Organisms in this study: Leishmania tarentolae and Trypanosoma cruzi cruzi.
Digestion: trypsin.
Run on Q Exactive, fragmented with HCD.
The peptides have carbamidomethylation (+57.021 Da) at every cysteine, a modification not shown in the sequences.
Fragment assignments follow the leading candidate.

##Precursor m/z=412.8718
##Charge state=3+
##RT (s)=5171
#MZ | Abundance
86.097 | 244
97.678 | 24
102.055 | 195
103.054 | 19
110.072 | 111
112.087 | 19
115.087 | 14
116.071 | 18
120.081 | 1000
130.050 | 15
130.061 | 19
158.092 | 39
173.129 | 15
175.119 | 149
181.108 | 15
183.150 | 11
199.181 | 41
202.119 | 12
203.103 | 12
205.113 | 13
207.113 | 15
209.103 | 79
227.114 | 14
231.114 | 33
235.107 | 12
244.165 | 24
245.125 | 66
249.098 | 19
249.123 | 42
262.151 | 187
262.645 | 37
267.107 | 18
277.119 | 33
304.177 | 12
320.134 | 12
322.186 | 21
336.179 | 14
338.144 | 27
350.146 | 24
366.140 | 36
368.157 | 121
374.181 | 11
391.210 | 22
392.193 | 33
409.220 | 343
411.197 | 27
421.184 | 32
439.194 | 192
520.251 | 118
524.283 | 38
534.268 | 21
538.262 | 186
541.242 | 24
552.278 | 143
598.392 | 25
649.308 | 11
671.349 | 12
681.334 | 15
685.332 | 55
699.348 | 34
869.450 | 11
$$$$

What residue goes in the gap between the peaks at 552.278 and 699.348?
The gap amounts to 147.070; the matching residue is phenylalanine (F) at residue mass 147.068.

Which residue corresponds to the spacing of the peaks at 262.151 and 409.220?
Gap 147.069: phenylalanine (F), residue mass 147.068.

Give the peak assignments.
imm L/I at 86.097, imm E at 102.055, imm H at 110.072, imm R-NH3 at 112.087, imm F at 120.081, y(1)-NH3 at 158.092, y(1) at 175.119, internal HA-CO at 181.108, a(2) at 203.103, y(3)++ at 205.113, internal FS-CO at 207.113, internal HA at 209.103, internal FS at 235.107, y(2)-NH3 at 245.125, internal EH-H2O at 249.098, internal FE-CO at 249.123, y(2) at 262.151, internal EH at 267.107, internal FE at 277.119, internal EHA-H2O at 320.134, internal HAL at 322.186, internal EHA at 338.144, b(3)-H2O at 350.146, b(3) at 368.157, y(3)-H2O at 391.210, y(3)-NH3 at 392.193, y(3) at 409.220, a(4) at 411.197, b(4)-H2O at 421.184, b(4) at 439.194, y(4)-H2O at 520.251, a(5) at 524.283, b(5)-H2O at 534.268, y(4) at 538.262, b(5) at 552.278, a(6) at 671.349, b(6)-H2O at 681.334, y(5) at 685.332, b(6) at 699.348, y(7) at 869.450

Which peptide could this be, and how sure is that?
{"TEHALFEFSR": "99%"}

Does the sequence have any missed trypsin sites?
No site was missed.

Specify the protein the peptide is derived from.
Ribosomal protein S9 (LtaPh_2314400, A0A640KID9, Leishmania tarentolae), residues 225 to 234.